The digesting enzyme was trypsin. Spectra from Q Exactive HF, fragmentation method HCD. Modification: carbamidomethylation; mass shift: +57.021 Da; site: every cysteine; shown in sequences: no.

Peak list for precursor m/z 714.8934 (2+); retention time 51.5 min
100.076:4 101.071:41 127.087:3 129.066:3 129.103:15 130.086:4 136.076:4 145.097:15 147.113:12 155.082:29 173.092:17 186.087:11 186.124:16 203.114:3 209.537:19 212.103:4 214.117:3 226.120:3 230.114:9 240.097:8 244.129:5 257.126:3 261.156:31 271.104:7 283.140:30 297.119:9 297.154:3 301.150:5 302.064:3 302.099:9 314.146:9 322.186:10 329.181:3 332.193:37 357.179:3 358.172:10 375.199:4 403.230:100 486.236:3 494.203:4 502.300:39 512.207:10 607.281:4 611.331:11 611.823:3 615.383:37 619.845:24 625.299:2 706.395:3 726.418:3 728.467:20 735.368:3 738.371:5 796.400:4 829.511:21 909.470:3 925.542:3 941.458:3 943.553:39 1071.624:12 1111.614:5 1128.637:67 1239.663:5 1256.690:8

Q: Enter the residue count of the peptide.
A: It contains 14 residues.

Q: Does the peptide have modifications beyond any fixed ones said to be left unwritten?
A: None.

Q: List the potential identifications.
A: ATQGQNTLLVAANK [99%]

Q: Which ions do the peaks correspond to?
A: 147.113 -> y1 +K; 261.156 -> y2 +N; 332.193 -> y3 +A; 403.230 -> y4 +A; 502.300 -> y5 +V; 615.383 -> y6 +L; 728.467 -> y7 +L; 829.511 -> y8 +T; 943.553 -> y9 +N; 1071.624 -> y10 +Q; 1128.637 -> y11 +G; 1256.690 -> y12 +Q; 173.092 -> b2 +AT; 301.150 -> b3 +Q; 358.172 -> b4 +G; 486.236 -> b5 +Q; 129.103 -> y1-H2O; 130.086 -> y1-NH3; 244.129 -> y2-NH3; 925.542 -> y9-H2O; 1111.614 -> y11-NH3; 1239.663 -> y12-NH3; 619.845 -> y12-H2O++; 155.082 -> b2-H2O; 283.140 -> b3-H2O; 796.400 -> b8-H2O; 909.470 -> b9-H2O; 145.097 -> a2; 186.087 -> int(QG); 212.103 -> int(TQ-H2O); 230.114 -> int(TQ); 257.126 -> int(AAN); 314.146 -> int(QGQ); 329.181 -> int(NTL); 101.071 -> immonium Q

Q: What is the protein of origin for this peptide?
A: Transcriptional repressor (BSQ49_02275, A0A3Q8CLA9, Liquorilactobacillus hordei), residues 2 to 15.

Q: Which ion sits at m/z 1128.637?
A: The annotation at m/z 1128.637 is y11, which stands for the last 11 residues (GQNTLLVAANK), charge 1+.